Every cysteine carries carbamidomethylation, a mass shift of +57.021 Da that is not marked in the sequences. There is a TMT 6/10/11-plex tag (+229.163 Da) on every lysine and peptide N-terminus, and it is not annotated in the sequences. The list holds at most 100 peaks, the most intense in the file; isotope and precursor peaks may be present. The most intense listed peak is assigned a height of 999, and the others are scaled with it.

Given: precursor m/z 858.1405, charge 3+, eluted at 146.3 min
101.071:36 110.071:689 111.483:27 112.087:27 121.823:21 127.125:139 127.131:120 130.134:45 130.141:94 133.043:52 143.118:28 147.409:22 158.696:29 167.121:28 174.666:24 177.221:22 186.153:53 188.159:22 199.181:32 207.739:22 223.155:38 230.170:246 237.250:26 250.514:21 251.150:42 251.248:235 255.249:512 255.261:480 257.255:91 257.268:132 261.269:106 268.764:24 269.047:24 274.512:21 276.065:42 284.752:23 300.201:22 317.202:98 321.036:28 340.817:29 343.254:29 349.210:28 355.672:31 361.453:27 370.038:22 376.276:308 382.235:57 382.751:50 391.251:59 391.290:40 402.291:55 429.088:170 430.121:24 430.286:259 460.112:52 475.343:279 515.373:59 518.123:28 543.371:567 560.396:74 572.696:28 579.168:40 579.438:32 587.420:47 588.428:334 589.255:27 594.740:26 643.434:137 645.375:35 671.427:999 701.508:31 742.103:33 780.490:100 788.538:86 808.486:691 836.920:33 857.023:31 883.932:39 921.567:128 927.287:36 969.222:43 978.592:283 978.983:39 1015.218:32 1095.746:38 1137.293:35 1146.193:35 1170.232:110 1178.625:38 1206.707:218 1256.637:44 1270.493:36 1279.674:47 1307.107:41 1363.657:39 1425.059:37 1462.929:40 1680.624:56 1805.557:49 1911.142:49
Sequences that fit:
  SILQHLGLDSTCDDSIIVK, probability 0.99
PTMs: only the fixed ones
Formula: C106[13C]8H192N26[15N]2O36S
Theoretical neutral mass: 2571.3984 Da
Error: +0.5 ppm
Bonds covered: 15 of 18
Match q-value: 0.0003
From protein: hexokinase (A0A3Q2CRP7)
Position in protein: 802-820
Organism: Cyprinodon variegatus
Stretches of unproven order: L8-D9, C12-D14
Fragment matches:
Imm-Q	101.071
Imm-H	110.071
reporter	127.125
reporter	127.131
reporter	130.134
reporter	130.141
Imm-C(cam)	133.043
internal HL-CO	223.155
whole tag	230.170
internal HL	251.150
internal CD	276.065
b1	317.202
y1	376.276
a2	402.291
b2	430.286
y2	475.343
a3	515.373
b3	543.371
y3	588.428
a4	643.434
b4	671.427
y4	701.508
a5	780.490
y5	788.538
b5	808.486
b14-H2O^2	883.932
b6	921.567
b7	978.592
y8	1178.625
b9	1206.707
y9	1279.674

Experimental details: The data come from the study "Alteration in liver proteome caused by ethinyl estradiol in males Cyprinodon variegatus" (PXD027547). The sample material stems from Cyprinodon variegatus. Recorded for this sample: run type: fraction series; material: liver; sex: male; TMT mix: 5 ethinyl estradiol 100 ng/L pools and 5 solvent control (DMSO) pools; time: 7 days exposure. Proteolytic enzyme: trypsin. The measurements were made on LTQ Orbitrap Elite.